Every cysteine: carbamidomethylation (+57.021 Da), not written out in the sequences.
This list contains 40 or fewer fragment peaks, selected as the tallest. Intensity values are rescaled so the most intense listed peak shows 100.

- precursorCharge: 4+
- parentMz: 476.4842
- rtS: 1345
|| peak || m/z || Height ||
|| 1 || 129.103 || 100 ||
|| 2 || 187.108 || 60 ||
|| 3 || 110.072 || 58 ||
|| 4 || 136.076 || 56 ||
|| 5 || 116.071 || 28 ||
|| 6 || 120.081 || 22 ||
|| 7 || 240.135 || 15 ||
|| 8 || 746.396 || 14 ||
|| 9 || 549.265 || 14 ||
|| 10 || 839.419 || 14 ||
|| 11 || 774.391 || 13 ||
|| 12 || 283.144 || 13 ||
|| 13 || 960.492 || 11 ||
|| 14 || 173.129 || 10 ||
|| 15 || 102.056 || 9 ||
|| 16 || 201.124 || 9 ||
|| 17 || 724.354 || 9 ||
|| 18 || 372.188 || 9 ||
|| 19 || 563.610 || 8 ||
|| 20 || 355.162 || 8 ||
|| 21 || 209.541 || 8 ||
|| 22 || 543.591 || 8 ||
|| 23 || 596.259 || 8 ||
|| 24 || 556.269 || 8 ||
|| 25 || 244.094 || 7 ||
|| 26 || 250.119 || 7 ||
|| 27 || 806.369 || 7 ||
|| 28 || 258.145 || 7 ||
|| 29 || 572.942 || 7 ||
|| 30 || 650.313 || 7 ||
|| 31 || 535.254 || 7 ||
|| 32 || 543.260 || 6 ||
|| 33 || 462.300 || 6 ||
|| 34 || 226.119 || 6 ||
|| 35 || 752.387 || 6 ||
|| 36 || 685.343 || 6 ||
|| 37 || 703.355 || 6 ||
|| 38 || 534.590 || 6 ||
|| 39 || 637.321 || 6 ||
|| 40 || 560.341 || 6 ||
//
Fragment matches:
- 187.108: y(2)
- 960.492: y(9)
- 258.145: b(2)
- 372.188: b(3)
- 535.254: b(4)
- 806.369: b(7)
- 549.265: b(14)+++
- 572.942: b(15)+++
- 240.135: b(2)-H2O
- 355.162: b(3)-NH3
- 244.094: internal EN
- 703.355: internal PNSRFT
- 102.056: Imm-E
- 110.072: Imm-H
- 120.081: Imm-F
- 136.076: Imm-Y
Candidate: KENYPSSHPNSRFTAPA (high)
Precursor mass error: +3.0 ppm | Intensity explained: 49% | Backbone bonds with an ion: 7 of 16 | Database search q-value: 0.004 | Observed mass: 1901.908 Da | Order not shown by the fragments: K1-E2, P5-S7, P9-T14, P16-A17

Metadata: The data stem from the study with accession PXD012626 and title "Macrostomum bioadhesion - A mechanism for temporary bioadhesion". Source organism: Macrostomum lignano. Sample details: strain: DV1; material: tail tissue; extract: deglycosylated. Peptides were generated by digestion with Lys-N. These are HCD spectra acquired on Q Exactive.